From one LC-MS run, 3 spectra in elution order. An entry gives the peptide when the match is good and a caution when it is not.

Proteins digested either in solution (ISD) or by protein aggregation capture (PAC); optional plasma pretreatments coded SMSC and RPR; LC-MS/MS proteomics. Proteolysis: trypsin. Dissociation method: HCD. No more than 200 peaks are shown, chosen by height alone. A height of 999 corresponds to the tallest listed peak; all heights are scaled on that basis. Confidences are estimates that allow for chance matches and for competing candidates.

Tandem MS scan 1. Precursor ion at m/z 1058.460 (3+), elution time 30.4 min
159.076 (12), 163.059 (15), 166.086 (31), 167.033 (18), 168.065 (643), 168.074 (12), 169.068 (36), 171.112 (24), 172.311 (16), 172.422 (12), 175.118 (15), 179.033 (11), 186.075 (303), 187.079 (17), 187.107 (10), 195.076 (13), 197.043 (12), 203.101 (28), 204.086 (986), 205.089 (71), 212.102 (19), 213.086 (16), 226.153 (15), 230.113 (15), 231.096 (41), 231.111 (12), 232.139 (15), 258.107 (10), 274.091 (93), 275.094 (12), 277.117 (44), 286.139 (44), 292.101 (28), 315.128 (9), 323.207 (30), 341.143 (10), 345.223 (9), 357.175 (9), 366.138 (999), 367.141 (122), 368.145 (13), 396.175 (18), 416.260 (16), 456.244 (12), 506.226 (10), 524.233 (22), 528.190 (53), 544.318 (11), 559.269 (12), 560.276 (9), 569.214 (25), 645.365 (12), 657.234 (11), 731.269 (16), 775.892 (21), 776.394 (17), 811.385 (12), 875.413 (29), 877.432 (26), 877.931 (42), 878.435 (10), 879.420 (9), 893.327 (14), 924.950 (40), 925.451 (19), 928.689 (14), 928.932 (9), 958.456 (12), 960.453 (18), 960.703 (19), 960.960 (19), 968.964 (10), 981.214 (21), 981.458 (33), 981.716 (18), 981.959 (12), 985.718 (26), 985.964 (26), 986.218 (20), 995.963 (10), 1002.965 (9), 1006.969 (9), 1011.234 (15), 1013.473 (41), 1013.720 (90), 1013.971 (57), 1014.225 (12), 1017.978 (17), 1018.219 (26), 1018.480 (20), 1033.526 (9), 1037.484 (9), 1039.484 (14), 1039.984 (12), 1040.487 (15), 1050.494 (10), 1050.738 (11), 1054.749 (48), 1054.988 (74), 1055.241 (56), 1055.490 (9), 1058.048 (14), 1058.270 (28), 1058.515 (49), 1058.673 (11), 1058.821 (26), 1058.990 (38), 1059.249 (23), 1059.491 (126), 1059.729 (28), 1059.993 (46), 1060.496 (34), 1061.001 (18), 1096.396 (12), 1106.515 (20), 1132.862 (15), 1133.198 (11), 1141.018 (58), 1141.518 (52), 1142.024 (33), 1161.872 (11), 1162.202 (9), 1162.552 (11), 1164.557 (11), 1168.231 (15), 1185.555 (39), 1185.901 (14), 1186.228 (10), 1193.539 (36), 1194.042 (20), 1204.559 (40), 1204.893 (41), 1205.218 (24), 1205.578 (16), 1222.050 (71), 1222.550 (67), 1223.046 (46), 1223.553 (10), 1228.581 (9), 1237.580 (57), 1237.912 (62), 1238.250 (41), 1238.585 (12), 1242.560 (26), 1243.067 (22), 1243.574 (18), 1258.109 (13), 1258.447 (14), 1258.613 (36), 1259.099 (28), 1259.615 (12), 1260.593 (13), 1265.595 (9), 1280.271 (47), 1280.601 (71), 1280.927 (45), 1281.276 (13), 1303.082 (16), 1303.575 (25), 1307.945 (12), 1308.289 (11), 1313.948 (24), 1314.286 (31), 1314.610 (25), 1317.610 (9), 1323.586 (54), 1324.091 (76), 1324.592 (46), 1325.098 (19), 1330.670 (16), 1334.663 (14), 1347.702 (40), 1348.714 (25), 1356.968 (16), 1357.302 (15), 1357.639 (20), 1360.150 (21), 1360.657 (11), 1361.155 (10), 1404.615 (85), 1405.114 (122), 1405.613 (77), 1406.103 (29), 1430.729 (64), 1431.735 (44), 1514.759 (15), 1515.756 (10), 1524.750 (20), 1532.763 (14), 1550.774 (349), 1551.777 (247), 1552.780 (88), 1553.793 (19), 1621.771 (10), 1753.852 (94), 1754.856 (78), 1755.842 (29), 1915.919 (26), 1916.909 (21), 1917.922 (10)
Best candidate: ALGFENATQALGR carrying about 1826 Da of N-glycan of unsettled composition (90%)
Neutral mass: 3172.358 Da
Assigned peaks:
HexNAc-2H2O 168.07
HexNAc-2H2O iso1 169.07
internal LG 171.11
y1 175.12
HexNAc-H2O 186.08
HexNAc-H2O iso1 187.08
HexNAc 204.09
HexNAc iso1 205.09
internal TQ-18 212.10
internal TQ 230.11
y2 232.14
internal FE 277.12
internal ENA 315.13
HexHexNAc 366.14
HexHexNAc iso1 367.14
HexHexNAc iso2 368.15
y4 416.26
Hex2HexNAc 528.19
y6 645.37
Y1^2 775.89
Y1^2 iso1 776.39
Y2^2 877.43
Y2^2 iso1 877.93
Y2^2 iso2 878.44
Y3^2 958.46
Y4^2 1039.48
Y4^2 iso1 1039.98
Y4^2 iso2 1040.49
Y0 1347.70
Y0 iso1 1348.71
Y1 1550.77
Y1 iso1 1551.78
Y1 iso2 1552.78
Y1 iso3 1553.79
Y2 1753.85
Y2 iso1 1754.86
Y3 1915.92
Y3 iso1 1916.91
Y3 iso2 1917.92

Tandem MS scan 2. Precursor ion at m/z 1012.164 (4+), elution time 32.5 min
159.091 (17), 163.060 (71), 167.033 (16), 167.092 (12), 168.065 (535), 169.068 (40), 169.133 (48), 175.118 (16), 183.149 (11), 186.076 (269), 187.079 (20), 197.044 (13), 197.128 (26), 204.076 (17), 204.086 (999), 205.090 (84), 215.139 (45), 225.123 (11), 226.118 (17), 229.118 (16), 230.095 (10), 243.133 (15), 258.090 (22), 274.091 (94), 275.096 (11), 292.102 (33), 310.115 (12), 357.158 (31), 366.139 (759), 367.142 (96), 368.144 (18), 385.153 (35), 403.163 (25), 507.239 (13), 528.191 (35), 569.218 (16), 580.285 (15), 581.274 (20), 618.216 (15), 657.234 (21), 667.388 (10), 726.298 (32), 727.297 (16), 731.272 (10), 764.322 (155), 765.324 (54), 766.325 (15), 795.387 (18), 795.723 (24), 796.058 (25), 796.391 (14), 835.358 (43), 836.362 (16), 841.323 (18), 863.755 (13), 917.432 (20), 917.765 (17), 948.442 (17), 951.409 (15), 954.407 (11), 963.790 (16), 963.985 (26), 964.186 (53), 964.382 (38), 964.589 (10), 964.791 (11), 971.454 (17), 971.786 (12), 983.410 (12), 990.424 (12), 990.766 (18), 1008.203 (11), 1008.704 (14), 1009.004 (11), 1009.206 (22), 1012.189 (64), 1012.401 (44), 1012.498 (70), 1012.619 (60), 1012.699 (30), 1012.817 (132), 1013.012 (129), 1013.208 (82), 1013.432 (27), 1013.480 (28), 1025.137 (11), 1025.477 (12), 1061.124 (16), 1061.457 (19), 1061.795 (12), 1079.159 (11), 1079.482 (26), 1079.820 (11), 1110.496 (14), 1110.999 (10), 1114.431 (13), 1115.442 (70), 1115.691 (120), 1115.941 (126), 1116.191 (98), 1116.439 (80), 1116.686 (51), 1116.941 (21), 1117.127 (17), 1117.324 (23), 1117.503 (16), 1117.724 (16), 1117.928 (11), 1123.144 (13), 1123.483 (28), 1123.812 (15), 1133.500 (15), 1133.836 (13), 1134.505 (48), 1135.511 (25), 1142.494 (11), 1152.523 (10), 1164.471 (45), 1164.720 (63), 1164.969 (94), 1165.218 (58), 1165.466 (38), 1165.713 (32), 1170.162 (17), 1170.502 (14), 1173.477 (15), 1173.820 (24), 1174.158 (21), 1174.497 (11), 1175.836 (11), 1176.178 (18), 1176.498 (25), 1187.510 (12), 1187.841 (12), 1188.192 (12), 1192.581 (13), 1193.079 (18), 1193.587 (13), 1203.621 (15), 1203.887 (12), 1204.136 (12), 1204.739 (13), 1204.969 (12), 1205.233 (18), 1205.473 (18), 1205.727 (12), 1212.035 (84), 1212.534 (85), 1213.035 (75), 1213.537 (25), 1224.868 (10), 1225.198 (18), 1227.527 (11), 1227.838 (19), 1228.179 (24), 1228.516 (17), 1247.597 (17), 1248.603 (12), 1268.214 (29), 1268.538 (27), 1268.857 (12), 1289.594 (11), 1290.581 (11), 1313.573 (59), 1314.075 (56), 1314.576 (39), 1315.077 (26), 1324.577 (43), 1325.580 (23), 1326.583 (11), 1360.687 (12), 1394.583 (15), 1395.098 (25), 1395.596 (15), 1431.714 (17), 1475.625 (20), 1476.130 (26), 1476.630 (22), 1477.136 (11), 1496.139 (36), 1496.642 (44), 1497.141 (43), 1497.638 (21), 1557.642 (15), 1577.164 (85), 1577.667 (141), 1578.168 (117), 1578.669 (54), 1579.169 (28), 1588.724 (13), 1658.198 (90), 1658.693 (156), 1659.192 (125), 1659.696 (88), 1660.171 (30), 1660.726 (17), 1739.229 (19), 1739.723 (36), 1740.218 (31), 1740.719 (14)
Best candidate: GDHNDSYALLGELAPC[+57.0215]GSTDK plus an N-glycan near 1826 Da; its composition is open (90%)
Neutral mass: 4044.627 Da
Assigned peaks:
HexNAc-2H2O 168.07
HexNAc-2H2O iso1 169.07
HexNAc-H2O 186.08
HexNAc-H2O iso1 187.08
HexNAc 204.09
HexNAc iso1 205.09
internal EL-28 215.14
internal EL-18 225.12
internal PC[+57.0215]-28 230.10
internal EL 243.13
internal PC[+57.0215] 258.09
b3-18 292.10
b3 310.12
HexHexNAc 366.14
HexHexNAc iso1 367.14
HexHexNAc iso2 368.14
y5 507.24
Hex2HexNAc 528.19
internal PC[+57.0215]GSTD 618.22
y7 764.32
y7 iso1 765.32
y7 iso2 766.33
y8 835.36
y8 iso1 836.36
y9 948.44
Y0^2 1110.50
Y0^2 iso1 1111.00
y11 1134.51
y11 iso1 1135.51
Y1^2 1212.04
Y1^2 iso1 1212.53
Y1^2 iso2 1213.04
Y1^2 iso3 1213.54
y12 1247.60
y12 iso1 1248.60
Y2^2 1313.57
Y2^2 iso1 1314.08
Y2^2 iso2 1314.58
Y2^2 iso3 1315.08
y13 1360.69
y14 1431.71
Y4^2 1475.63
Y4^2 iso1 1476.13
Y4^2 iso2 1476.63
Y4^2 iso3 1477.14

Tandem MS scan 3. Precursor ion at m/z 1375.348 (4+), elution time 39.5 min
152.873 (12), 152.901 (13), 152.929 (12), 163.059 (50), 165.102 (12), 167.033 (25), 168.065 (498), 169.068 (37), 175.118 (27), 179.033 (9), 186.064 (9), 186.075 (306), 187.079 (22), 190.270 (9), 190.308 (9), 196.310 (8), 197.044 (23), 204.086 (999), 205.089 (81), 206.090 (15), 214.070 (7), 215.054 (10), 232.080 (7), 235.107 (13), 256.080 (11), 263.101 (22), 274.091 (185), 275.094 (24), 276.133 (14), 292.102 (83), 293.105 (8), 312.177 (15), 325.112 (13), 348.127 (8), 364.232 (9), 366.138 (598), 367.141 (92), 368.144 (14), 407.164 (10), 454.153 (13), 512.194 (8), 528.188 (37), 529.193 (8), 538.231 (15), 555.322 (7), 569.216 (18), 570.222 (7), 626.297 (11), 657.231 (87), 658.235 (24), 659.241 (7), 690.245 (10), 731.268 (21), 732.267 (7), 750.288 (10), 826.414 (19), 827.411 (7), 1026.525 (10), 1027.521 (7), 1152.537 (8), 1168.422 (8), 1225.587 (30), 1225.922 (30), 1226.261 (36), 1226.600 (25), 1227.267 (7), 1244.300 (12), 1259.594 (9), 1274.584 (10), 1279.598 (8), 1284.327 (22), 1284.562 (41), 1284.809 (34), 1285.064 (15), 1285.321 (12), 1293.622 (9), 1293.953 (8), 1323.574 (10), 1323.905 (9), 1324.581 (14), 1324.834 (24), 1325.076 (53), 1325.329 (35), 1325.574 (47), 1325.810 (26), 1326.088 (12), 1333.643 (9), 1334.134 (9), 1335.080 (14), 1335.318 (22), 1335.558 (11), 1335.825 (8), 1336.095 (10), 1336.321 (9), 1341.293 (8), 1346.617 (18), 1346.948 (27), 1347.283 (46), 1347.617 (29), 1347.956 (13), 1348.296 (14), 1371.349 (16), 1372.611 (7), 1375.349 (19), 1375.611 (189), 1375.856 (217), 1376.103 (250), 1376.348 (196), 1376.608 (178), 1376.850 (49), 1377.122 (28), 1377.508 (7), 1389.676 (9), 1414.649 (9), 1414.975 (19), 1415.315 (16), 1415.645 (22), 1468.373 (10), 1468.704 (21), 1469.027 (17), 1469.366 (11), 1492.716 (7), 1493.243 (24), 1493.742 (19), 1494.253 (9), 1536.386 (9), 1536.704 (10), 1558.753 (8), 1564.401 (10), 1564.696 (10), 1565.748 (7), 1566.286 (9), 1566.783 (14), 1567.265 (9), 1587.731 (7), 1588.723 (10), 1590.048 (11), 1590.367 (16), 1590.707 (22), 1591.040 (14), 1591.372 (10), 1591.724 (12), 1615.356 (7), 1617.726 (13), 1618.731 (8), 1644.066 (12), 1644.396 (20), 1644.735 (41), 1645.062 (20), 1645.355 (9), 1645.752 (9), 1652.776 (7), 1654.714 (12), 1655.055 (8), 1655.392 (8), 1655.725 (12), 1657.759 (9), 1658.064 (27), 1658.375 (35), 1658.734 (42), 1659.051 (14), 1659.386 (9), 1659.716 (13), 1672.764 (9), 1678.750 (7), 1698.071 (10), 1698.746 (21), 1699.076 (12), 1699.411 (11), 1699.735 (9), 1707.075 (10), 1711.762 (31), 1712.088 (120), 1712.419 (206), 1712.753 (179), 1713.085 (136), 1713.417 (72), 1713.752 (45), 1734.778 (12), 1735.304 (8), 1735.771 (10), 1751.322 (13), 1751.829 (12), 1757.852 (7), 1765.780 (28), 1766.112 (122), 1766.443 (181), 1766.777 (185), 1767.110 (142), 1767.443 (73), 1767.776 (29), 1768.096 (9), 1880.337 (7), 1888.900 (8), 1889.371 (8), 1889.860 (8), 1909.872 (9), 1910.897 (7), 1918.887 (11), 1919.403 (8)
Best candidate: unidentified
Neutral mass: 5497.363 Da